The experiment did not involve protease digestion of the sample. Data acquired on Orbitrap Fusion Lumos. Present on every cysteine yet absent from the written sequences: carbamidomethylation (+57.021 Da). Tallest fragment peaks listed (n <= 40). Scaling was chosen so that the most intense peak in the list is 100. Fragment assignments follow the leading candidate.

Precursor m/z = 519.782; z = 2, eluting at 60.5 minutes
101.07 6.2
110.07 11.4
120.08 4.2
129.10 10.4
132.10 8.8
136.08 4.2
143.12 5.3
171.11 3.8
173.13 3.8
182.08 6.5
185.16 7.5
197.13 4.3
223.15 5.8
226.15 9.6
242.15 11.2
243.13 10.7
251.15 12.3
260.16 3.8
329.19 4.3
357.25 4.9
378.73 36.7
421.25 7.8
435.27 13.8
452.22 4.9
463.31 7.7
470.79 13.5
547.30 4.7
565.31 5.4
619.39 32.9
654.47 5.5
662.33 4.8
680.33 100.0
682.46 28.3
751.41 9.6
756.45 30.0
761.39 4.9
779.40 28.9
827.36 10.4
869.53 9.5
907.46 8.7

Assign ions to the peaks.
y1 +L	132.10
y2 +Q	260.16
b2 +HL	251.15
b4 +NS	452.22
b5 +L	565.31
b6 +D	680.33
b7 +V	779.40
b8 +Q	907.46
y2-H2O	242.15
y2-NH3	243.13
b5-H2O	547.30
b6-H2O	662.33
b7-H2O	761.39
a2	223.15
a7	751.41
immonium Q	101.07
immonium H	110.07

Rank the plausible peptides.
HLNSLDVQL - 0.99
Looks chimeric with: GLLHVFVRV [z=2] - b2 171.11, b4 421.25, y5 619.39, y6 756.45, y7 869.53